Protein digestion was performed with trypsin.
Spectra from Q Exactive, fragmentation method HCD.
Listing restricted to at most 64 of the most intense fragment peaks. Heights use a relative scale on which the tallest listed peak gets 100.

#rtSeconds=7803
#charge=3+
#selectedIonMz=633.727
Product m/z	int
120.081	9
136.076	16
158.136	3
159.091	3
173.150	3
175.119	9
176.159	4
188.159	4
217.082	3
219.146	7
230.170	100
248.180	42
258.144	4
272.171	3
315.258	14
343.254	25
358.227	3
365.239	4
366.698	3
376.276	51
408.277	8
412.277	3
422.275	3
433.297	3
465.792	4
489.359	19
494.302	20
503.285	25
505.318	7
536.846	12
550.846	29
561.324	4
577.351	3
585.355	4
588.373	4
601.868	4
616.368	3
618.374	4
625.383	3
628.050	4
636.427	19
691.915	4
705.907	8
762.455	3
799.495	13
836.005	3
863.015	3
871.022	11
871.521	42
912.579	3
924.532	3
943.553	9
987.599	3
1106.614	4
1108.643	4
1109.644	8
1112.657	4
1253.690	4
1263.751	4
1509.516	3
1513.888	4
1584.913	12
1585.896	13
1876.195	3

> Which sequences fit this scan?
[TMT6plex]-GAK[TMT6plex]QSGLYFIK[TMT6plex] (very strong, 99%)

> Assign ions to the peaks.
mz,ion
376.276,y1 +K[TMT6plex]
489.359,y2 +I
636.427,y3 +F
799.495,y4 +Y
912.579,y5 +L
358.227,b2 +[TMT6plex]-GA
422.275,b4++ +K[TMT6plex]Q
465.792,b5++ +S
987.599,b6 +G
494.302,b6++
550.846,b7++ +L
1263.751,b8 +Y
705.907,b9++ +F
762.455,b10++ +I
628.050,p-NH3+++
258.144,int(SGL)
120.081,imm. F
136.076,imm. Y
230.170,intact tag